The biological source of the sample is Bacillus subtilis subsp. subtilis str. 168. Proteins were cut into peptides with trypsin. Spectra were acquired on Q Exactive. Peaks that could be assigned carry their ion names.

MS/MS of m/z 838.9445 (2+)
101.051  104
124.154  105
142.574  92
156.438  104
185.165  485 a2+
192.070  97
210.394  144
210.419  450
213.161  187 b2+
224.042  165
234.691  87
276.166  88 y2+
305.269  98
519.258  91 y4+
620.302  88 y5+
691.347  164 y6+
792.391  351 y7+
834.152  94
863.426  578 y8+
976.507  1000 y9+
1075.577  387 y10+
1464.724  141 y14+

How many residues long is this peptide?
16 amino acid residues.

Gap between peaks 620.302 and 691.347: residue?
With a residue mass of 71.037, alanine (A) matches the gap of 71.045.

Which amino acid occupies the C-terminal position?
The residue is arginine (R).

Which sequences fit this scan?
VLSSSQVLATATNETR (confident, 99%)

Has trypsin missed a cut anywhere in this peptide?
There are none.

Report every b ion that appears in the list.
b2.

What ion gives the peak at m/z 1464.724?
mz=1464.724; ion=y14+; description=the last 14 residues (SSSQVLATATNETR), charge 1+